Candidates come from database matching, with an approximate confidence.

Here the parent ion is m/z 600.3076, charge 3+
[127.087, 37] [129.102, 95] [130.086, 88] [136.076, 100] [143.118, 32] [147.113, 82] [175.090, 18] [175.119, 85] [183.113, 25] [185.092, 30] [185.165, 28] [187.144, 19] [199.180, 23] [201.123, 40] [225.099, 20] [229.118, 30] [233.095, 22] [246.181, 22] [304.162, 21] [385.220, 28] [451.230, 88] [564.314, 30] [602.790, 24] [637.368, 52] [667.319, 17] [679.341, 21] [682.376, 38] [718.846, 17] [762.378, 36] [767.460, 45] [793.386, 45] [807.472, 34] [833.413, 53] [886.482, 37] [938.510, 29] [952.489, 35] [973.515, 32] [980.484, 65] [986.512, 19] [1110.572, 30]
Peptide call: RIDFTEAFHSFTTVK - confident
Modified residues: none
Chemical formula: C83H123N21O24
Protein: Lysosome membrane protein 2 (scarb2a, A0A8C4DEG6)
Annotated peaks: {"y1-18": 129.102, "y1-17": 130.086, "y1": 147.113, "b8": 980.484, "b7": 833.413, "y6": 682.376, "b2-17^2": 127.087, "b6": 762.378, "a8": 952.489, "b3": 385.220, "b10^2": 602.790, "y2": 246.181, "b11-18^2": 667.319}

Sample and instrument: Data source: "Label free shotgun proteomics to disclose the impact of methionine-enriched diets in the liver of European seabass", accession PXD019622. Sample: Dicentrarchus labrax. Experimental condition: material: liver; time: 85 days of feeding. The digesting enzyme was trypsin. The mass spectrometer used for acquisition was Q Exactive.